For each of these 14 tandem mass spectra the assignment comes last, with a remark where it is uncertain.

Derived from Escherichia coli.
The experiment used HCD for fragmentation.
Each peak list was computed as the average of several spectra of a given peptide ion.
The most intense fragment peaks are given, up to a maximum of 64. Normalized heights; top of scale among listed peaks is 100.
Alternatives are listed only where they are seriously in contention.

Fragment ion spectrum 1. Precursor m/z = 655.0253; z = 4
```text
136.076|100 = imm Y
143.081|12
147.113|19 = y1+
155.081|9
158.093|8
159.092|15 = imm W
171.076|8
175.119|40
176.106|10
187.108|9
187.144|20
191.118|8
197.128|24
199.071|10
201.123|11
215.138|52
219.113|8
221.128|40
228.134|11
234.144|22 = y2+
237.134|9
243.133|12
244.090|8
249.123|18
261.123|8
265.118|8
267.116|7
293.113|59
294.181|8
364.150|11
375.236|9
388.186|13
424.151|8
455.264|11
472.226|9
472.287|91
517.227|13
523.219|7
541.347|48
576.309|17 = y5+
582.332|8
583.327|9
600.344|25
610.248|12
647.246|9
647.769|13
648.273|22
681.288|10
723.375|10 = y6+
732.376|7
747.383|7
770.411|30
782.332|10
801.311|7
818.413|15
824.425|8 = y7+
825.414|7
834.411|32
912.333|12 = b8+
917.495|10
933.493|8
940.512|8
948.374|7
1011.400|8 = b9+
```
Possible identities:
1) NDAMHDPMVNESYC(+57.02)ETFGWVSK: 0.90
Chemical formula: C112H161N29O38S3
Theoretical neutral mass: 2616.0719 Da
Protein: Phosphoribosylaminoimidazole-succinocarboxamide synthase (purC, P0A7D7)
Residues the ladder does not order: N1-M8, N10-E15, G18-V20

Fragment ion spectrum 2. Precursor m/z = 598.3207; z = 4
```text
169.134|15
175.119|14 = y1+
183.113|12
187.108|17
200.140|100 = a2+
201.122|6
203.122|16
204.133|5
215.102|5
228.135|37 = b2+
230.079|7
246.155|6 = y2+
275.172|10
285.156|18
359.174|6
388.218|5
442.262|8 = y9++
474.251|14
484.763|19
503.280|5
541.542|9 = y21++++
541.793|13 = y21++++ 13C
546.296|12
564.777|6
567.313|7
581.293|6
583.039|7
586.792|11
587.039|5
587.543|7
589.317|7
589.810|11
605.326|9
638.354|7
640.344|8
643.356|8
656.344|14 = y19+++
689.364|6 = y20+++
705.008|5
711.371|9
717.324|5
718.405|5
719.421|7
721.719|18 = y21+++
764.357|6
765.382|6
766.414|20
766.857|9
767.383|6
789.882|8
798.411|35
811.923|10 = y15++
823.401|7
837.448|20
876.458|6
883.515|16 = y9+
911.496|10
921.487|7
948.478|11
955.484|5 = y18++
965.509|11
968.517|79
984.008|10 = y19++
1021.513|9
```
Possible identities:
1) NIPVGSTVHN(+0.98)VEMKPGKGGQLAR: 0.85
Chemical formula: C102H172N32O32S
Theoretical neutral mass: 2389.2536 Da
Protein: Large ribosomal subunit protein uL2 (rplB, P60422)
Residues the ladder does not order: N1-I2, S6-V8, H9-K14, P15-L21

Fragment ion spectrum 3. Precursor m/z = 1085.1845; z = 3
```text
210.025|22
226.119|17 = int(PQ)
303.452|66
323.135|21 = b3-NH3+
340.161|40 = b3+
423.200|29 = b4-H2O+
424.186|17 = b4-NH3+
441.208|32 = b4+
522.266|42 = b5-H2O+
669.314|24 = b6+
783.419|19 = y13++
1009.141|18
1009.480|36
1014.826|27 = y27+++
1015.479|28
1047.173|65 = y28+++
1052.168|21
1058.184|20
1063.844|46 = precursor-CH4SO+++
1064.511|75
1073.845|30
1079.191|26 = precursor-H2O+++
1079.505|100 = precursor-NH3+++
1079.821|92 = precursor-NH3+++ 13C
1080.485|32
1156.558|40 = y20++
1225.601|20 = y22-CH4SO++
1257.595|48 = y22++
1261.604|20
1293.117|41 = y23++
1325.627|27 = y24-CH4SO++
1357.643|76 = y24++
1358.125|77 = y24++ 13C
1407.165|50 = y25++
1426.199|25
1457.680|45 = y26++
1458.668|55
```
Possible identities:
1) NPQTVEASDSSNPM(+15.99)VDRSTIQRDAQLSYK: 0.90
Chemical formula: C133H217N41O52S
Theoretical neutral mass: 3252.5317 Da
Residues the ladder does not order: S8-D9, S10-D16, R17-K29

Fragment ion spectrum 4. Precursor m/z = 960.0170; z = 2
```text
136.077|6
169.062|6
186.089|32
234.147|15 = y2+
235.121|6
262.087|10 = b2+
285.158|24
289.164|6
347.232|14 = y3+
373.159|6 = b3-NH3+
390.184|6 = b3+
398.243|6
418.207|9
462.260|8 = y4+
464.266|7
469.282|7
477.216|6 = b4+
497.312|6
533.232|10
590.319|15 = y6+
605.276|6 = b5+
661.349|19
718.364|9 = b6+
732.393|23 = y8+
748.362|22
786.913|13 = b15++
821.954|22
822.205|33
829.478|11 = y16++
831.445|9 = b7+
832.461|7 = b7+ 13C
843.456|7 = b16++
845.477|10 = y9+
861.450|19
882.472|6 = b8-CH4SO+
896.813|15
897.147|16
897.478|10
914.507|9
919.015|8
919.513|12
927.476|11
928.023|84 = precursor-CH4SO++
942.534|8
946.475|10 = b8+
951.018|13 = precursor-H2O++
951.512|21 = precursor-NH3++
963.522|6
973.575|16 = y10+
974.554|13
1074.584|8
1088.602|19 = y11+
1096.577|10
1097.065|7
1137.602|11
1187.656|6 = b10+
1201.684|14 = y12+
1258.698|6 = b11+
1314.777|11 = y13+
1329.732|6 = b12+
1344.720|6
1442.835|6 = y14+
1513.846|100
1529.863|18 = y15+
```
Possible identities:
1) M(+15.99)NKSQLIDKIAAGADISK: 0.99
Chemical formula: C81H143N23O28S
Theoretical neutral mass: 1918.0194 Da
Protein: DNA-binding protein HU-beta (hupB, P0ACF4)
Residues the ladder does not order: M1-N2, G13-A14, S17-K18

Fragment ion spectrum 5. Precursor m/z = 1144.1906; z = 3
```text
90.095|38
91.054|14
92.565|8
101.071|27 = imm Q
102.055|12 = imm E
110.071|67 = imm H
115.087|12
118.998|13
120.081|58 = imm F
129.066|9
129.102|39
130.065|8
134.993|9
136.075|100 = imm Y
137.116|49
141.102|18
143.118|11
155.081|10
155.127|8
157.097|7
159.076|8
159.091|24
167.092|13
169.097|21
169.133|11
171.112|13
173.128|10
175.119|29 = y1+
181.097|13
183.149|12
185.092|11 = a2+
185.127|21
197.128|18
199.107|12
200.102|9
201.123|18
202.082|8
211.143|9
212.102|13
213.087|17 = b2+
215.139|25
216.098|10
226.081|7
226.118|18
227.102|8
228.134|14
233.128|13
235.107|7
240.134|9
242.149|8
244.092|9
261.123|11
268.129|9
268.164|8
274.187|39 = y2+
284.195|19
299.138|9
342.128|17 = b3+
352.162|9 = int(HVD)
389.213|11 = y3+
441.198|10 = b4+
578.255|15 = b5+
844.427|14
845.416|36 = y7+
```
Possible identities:
1) PDEVHVDPYLCTYYYEINN(+0.98)QKPPFN(+0.98)DVR: 0.50
2) PDEVHVDPYLCTYYYEIN(+0.98)NQKPPFN(+0.98)DVR: 0.35
3) PDEVHVDPYLCTYYYEIN(+0.98)N(+0.98)QKPPFNDVR: 0.05
The peaks do not settle the modification site.
Protein: Periplasmic oligopeptide-binding protein OppA (oppA, P23843)

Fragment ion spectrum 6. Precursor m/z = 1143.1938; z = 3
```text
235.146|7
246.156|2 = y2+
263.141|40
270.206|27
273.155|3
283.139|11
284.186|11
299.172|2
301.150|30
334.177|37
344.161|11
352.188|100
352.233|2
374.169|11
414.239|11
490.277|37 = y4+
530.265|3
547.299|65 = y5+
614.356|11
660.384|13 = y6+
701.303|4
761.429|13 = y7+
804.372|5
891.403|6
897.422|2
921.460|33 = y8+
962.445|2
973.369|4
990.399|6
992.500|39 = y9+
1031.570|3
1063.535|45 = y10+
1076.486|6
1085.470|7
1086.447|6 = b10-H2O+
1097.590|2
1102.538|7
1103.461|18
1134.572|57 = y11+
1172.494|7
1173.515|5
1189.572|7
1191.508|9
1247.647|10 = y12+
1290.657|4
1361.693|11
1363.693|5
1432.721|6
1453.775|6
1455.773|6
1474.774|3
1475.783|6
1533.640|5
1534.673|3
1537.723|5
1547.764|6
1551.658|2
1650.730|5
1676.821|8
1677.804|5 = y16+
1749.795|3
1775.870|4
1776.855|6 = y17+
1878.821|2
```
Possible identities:
1) N(+0.98)SVIGDDC(+57.02)EISPYTVVEDAN(+0.98)LAAAC(+57.02)TIGPFAR: 0.90
Chemical formula: C146H227N37O54S2
Theoretical neutral mass: 3426.5596 Da
Protein: Bifunctional protein GlmU (glmU, P0ACC7)
Residues the ladder does not order: N1-V15, E17-N20, P29-F30, A31-R32

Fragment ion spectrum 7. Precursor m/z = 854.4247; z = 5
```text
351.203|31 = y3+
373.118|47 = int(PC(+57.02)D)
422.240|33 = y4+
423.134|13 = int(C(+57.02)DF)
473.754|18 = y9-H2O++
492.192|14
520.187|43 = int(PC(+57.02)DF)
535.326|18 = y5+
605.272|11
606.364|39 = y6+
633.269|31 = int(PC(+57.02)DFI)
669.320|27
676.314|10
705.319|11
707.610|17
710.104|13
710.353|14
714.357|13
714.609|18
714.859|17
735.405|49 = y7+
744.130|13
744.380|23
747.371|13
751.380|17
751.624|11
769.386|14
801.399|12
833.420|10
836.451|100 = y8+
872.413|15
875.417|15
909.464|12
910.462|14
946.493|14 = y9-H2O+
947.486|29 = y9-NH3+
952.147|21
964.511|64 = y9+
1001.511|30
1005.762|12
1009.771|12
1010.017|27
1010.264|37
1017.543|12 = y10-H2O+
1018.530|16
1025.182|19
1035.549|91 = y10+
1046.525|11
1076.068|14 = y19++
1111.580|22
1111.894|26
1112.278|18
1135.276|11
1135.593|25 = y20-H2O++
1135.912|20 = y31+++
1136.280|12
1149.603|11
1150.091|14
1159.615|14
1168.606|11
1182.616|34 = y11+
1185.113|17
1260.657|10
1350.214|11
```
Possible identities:
1) MVPC(+57.02)DFIAPAITHN(+0.98)PLSDHHQKLLSN(+0.98)FFAQTEALAFGK: 0.90
Chemical formula: C194H291N49O56S2
Theoretical neutral mass: 4267.0871 Da
Protein: Glucose-6-phosphate isomerase (pgi, P0A6T1)
Residues the ladder does not order: M1-I7, A8-H19, H20-F27, F36-K38

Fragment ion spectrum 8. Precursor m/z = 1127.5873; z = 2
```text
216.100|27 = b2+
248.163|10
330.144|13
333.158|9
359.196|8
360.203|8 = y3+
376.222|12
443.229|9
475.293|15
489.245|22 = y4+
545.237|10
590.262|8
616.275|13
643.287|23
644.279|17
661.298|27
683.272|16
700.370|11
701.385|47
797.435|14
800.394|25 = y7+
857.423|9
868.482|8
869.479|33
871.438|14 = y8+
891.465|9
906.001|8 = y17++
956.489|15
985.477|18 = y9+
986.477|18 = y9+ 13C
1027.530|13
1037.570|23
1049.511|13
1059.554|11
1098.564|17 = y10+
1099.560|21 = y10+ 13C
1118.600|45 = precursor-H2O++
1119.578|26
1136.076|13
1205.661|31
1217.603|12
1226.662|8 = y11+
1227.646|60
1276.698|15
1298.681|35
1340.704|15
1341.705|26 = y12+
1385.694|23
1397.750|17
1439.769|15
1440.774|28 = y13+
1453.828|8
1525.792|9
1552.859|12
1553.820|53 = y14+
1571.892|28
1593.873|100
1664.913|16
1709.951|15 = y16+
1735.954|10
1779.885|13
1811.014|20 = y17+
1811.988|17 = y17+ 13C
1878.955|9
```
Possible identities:
1) NTN(+0.98)ITGVIVN(+0.98)KLNAPVDEQGR: 0.75
2) NTN(+0.98)ITGVIVNKLN(+0.98)APVDEQGR: 0.15
3) N(+0.98)TNITGVIVN(+0.98)KLNAPVDEQGR: 0.05
The peaks do not settle the modification site.
Protein: Phosphate acetyltransferase (pta, P0A9M8)

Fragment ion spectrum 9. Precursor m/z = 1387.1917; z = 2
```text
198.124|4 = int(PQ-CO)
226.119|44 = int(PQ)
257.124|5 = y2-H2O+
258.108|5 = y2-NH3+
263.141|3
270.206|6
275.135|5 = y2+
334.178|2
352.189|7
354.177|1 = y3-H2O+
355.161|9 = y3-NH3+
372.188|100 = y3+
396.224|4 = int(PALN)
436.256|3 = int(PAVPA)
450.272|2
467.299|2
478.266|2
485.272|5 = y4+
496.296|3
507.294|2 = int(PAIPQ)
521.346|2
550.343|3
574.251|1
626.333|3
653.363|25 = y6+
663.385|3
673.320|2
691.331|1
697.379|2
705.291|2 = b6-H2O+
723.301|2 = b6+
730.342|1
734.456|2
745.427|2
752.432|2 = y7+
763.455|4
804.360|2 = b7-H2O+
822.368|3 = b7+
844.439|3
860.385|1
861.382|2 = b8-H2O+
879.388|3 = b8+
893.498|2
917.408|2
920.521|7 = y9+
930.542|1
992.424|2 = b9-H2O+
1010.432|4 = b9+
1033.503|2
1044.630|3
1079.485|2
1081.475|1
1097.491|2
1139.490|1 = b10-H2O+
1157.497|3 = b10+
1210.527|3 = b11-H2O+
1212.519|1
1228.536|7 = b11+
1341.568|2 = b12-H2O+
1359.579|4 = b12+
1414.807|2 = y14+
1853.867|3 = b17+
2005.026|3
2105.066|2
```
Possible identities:
1) MSLEDFVGMFAMPALNVPAVPAIPQQ: 0.99
Chemical formula: C126H197N29O35S3
Theoretical neutral mass: 2772.3689 Da
Protein: Protein YdgA (ydgA, P77804)
Residues the ladder does not order: M1-F6, P13-V17, P18-A19, P21-A22

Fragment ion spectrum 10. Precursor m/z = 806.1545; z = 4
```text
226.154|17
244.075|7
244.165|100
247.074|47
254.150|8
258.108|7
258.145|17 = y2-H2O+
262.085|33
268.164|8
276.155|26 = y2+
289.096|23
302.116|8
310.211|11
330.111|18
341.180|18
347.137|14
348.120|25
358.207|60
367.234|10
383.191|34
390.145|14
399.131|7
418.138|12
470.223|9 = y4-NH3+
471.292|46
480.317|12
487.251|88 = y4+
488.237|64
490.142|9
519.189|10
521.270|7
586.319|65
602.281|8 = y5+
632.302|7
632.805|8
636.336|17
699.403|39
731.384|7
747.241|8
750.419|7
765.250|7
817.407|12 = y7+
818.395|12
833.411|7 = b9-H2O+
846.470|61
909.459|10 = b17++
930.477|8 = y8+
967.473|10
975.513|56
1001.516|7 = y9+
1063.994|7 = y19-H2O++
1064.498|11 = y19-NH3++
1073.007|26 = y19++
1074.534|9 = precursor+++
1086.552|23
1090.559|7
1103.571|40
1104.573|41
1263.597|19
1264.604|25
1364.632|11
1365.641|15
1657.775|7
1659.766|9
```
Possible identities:
1) NTPIGDGPVLLPDN(+0.98)HYLSTQSALSKDPNEK: 0.85
Chemical formula: C140H221N37O50
Theoretical neutral mass: 3220.5888 Da
Residues the ladder does not order: N1-L11, P12-L17, S18-S21, S24-K25, P27-N28, E29-K30

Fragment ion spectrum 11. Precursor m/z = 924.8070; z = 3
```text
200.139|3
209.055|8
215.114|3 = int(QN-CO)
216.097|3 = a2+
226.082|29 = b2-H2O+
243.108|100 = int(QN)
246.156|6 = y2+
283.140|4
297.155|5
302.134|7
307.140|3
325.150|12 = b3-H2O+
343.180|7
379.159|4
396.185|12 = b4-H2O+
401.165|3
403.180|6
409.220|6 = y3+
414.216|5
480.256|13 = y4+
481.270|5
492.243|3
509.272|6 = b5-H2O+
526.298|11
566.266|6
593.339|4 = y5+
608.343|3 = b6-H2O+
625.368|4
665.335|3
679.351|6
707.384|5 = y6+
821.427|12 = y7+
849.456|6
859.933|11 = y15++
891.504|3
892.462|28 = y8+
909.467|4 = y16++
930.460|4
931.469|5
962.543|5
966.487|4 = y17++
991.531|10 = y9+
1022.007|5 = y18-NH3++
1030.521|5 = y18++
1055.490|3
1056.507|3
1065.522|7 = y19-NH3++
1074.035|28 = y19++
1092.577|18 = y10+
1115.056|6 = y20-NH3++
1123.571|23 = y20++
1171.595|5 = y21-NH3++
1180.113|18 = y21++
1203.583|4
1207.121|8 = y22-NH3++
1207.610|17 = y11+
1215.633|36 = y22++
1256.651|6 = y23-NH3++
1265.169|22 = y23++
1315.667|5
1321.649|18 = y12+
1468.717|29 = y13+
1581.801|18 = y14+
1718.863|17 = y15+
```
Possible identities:
1) N(+0.98)QVALVSQNVHLFNDTVANNIAYAR: 0.99
Chemical formula: C121H190N36O39
Theoretical neutral mass: 2771.3991 Da
Protein: ATP-dependent lipid A-core flippase (msbA, P60752)
Residues the ladder does not order: N1-Q2, A24-R25

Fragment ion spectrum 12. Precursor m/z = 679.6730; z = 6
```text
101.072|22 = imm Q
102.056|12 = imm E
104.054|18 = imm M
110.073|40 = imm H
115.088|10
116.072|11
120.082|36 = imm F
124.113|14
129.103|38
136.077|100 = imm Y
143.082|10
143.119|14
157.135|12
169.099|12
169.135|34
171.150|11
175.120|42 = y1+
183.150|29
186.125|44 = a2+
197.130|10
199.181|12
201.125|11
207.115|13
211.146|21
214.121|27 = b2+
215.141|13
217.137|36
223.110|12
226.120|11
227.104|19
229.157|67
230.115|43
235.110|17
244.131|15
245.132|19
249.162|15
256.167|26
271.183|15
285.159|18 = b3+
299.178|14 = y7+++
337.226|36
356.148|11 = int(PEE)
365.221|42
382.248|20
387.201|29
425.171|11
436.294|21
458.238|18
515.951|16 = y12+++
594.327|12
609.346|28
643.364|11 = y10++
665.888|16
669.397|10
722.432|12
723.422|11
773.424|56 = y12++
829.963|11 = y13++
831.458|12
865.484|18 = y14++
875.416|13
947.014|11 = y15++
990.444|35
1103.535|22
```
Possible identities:
1) NVAVFDTAFHQTMPEESYLYALPYNLYKEHGIRR: 0.90
Chemical formula: C187H274N48O53S
Theoretical neutral mass: 4071.9942 Da
Protein: Acetate kinase (ackA, P0A6A3)
Residues the ladder does not order: N1-V2, V4-L19, P23-Y24, N25-Y27, K28-R33

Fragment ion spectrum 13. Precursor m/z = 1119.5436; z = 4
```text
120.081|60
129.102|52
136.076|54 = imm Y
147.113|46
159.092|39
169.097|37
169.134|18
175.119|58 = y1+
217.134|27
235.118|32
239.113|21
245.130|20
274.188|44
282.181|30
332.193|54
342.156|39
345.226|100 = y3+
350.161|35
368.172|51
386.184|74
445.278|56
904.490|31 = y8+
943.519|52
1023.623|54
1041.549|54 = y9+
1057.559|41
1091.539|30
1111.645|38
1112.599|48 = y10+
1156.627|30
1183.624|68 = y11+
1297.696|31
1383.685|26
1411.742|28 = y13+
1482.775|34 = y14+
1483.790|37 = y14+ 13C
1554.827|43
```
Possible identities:
1) NAGDAIM(+15.99)QVYDGTKPMDVVSKADN(+0.98)SPVTAADIAAHTVIMDGLR: 0.35
2) N(+0.98)AGDAIM(+15.99)QVYDGTKPMDVVSKADNSPVTAADIAAHTVIMDGLR: 0.15
3) N(+0.98)AGDAIMQVYDGTKPM(+15.99)DVVSKADNSPVTAADIAAHTVIMDGLR: 0.10
The peaks do not settle the modification site.

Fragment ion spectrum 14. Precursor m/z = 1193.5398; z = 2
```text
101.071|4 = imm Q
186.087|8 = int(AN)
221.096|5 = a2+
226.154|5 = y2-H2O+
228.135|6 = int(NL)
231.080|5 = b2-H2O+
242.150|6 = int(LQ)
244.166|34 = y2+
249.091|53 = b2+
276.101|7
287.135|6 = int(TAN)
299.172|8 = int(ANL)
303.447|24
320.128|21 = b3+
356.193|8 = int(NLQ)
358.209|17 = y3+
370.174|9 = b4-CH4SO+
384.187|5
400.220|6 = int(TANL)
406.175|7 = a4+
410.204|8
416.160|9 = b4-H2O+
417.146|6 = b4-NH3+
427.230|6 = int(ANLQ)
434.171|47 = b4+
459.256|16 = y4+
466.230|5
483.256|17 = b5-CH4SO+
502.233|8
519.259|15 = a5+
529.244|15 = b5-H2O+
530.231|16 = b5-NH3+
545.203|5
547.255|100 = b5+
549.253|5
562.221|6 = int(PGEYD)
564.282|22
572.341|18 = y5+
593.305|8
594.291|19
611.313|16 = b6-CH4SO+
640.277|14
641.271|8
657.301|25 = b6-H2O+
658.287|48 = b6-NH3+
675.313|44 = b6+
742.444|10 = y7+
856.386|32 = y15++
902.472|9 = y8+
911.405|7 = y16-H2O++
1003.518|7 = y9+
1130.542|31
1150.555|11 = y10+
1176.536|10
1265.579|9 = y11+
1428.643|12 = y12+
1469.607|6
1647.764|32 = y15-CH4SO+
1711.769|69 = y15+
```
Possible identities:
1) M(+15.99)TANLQPGEYDM(+15.99)TC(+57.02)GLLTNPK: 0.99
Chemical formula: C99H160N26O36S3
Theoretical neutral mass: 2385.0651 Da
Protein: Iron uptake system component EfeO (efeO, P0AB24)
Residues the ladder does not order: M1-T2, P7-E9, G15-L16, P20-K21